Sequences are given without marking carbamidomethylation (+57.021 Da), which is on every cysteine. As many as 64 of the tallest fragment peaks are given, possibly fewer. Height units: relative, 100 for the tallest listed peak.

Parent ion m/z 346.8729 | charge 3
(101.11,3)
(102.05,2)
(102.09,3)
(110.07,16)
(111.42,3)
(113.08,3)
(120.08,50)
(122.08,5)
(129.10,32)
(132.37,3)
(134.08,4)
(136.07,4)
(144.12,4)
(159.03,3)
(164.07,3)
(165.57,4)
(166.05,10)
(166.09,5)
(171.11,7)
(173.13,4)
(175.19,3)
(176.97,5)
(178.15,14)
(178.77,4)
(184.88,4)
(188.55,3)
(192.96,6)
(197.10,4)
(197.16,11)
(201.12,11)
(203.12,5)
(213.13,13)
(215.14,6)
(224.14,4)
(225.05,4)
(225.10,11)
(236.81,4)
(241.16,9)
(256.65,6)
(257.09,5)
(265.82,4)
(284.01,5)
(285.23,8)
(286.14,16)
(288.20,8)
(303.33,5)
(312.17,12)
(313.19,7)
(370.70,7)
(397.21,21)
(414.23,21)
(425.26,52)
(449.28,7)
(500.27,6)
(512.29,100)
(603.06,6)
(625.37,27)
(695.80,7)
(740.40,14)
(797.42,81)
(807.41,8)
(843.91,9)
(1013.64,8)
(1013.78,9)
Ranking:
- KLGDISHRL 99%
Precursor error: -1.3 ppm
Fragment ions: a1+ 101.11 | immonium H 110.07 | internal LG 171.11 | internal IS-CO 173.13 | internal SH-CO 197.10 | internal IS 201.12 | y3++ 213.13 | internal SH 225.10 | y4++ 256.65 | internal LGD 286.14 | y2+ 288.20 | y5++ 313.19 | y6++ 370.70 | b4-NH3+ 397.21 | b4+ 414.23 | y3+ 425.26 | y4+ 512.29 | y5+ 625.37 | y6+ 740.40 | y7+ 797.42

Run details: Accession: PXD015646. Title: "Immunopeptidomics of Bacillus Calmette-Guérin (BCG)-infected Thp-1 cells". The study looks for mycobacterial peptides presented by HLA molecules on THP-1 macrophages infected with BCG, to find new tuberculosis vaccine antigens. HLA class I (W6/32) peptides were eluted from infected cells under several conditions (live or heat-killed BCG, with or without IFN-gamma plus anti-IL10, harvested at 1 or 7 days). Each sample was split into two HPLC fraction pools. Sample conditions: organism: Homo sapiens infected with Mycobacterium bovis BCG; strain: THP-1; material: macrophage-like cells (PMA-differentiated); treatment: infection with BCG-GFP; extract: HLA class I-bound peptides (W6/32 immunoprecipitation); fraction: pooled even HPLC fractions. Was there a digestion step? No, the peptides were measured without protease treatment. Data acquired on Orbitrap Fusion Lumos.